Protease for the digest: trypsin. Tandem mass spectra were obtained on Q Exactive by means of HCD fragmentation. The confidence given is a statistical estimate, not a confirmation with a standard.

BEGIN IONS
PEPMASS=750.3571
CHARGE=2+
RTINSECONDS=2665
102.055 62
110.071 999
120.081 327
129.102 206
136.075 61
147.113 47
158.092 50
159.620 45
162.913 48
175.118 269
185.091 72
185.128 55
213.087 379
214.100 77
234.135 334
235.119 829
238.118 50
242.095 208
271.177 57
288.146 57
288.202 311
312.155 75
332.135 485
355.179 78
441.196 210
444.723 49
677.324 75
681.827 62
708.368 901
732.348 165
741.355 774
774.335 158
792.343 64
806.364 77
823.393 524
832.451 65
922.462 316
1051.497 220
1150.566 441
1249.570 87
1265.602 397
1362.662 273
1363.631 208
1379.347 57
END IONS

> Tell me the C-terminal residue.
The residue is arginine (R).

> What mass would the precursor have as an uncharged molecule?
1498.700 Da, the result of (m/z minus 1.00728) times 2.

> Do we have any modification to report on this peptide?
No reportable modification.

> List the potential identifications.
HPDVEVDGFSELR 99%

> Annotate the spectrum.
y1 at 175.118 | y2 at 288.202 | y6 at 708.368 | y7 at 823.393 | y8 at 922.462 | y9 at 1051.497 | y10 at 1150.566 | y11 at 1265.602 | y12 at 1362.662 | y12(2+) at 681.827 | b2 at 235.119 | b6 at 677.324 | b7 at 792.343 | y1-NH3 at 158.092 | y2-NH3 at 271.177 | y7-NH3 at 806.364 | b3-H2O at 332.135 | b7-H2O at 774.335 | precursor-H2O(2+) at 741.355 | internal-PD-CO at 185.091 | internal-PD at 213.087 | internal-PDV at 312.155 | internal-PDVE at 441.196 | E immonium at 102.055 | H immonium at 110.071 | F immonium at 120.081

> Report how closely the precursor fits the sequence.
-3.7 ppm, based on a calculated m/z of 750.3599.

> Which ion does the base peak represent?
m/z 110.071: H immonium, the immonium ion of histidine.